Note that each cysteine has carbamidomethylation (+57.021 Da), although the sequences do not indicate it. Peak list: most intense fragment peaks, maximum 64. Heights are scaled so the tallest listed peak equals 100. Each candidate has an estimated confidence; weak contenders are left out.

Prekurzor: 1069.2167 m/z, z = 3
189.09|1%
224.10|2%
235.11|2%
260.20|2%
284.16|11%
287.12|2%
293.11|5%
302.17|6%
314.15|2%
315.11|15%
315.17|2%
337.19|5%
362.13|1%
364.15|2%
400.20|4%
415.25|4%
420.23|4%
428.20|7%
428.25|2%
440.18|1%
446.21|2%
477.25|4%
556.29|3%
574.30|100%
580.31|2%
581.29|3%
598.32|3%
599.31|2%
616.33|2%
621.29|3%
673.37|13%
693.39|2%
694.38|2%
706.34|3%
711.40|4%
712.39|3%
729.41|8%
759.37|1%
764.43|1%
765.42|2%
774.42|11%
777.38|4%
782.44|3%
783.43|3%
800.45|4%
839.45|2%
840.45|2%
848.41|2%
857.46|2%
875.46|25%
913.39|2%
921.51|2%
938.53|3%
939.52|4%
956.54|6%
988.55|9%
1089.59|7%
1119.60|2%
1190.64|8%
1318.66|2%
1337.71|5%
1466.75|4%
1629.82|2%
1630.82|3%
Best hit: STLLSNLAGVYSEVAAYEFTTLTTVPGCIK
Estimated probability: 0.99
Molecular formula: C144H229N33O47S
Monoisotopic mass: 3204.6264 Da
Precursor error: +0.6 ppm
Share of listed intensity explained: 87%
Bond coverage: 21 of 29
Protein match: Guanylate binding protein 128up (128up, P32234)
Residues: 78-107
Order not fixed by the main ion series: S1-T2, S5-N6, G9-V10, S12-A16, I29-K30
Fragment ions:
mz,ion
260.20,y2
420.23,y3
477.25,y4
574.30,y5
673.37,y6
337.19,y6^2
774.42,y7
875.46,y8
988.55,y9
1089.59,y10
1190.64,y11
1337.71,y12
1466.75,y13
1629.82,y14
189.09,b2
302.17,b3
415.25,b4
616.33,b6
729.41,b7
800.45,b8
956.54,b10
1119.60,b11
284.16,b3-18
598.32,b6-18
599.31,b6-17
711.40,b7-18
712.39,b7-17
782.44,b8-18
783.43,b8-17
839.45,b9-18
840.45,b9-17
938.53,b10-18
939.52,b10-17
1318.66,b13-17
235.11,int AY
293.11,int YE
315.11,int PGC
315.17,int LSN
364.15,int AYE
428.20,int PGCI
428.25,int LLSN
440.18,int YEF
1630.82,y14 13C

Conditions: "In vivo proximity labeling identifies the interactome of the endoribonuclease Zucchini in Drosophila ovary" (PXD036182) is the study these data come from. Taxon: Drosophila melanogaster. Conditions of this sample: material: ovary; genotype: transgenic Zucchini-TurboID; treatment: bait: Zucchini-TurboID; extract: streptavidin-enriched biotinylated peptides. The enzyme used for digestion was trypsin. Recorded with HCD fragmentation (instrument: Orbitrap Eclipse).